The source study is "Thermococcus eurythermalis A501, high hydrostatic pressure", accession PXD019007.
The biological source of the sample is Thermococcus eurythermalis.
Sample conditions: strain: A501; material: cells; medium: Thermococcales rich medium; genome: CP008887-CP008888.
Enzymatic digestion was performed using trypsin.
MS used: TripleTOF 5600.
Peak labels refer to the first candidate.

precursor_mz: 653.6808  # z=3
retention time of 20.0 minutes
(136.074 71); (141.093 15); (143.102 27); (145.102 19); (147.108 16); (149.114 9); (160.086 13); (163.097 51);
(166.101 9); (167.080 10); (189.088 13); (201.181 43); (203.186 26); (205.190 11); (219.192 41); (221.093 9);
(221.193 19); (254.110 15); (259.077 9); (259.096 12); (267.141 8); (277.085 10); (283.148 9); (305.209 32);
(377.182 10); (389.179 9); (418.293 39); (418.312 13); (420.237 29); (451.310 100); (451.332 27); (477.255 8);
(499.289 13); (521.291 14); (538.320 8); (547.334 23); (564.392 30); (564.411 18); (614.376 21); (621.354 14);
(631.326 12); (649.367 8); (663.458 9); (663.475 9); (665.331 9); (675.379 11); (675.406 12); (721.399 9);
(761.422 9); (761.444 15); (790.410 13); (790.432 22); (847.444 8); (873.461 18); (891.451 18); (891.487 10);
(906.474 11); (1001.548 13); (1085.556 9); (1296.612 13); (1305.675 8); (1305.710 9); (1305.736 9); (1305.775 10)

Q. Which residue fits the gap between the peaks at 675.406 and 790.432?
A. A gap of 115.026 fits aspartate (D), residue mass 115.027.

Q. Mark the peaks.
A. 451.31 (y1); 564.41 (y2); 663.48 (y3); 418.29 (b1); 547.33 (b2); 675.41 (b3); 790.43 (b4); 891.49 (b5); 1296.61 (b8); 873.46 (b5-H2O)

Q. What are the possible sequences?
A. [iTRAQ8plex]-IEQDTM[Oxidation]EEVIK[iTRAQ8plex]
Reliability: 90%

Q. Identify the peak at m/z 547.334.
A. m/z: 547.334 | Ion: b2 | Description: the first 2 residues (IE), charge 1+

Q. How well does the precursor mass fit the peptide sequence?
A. The expected m/z is 653.6903, making the error -14.6 ppm.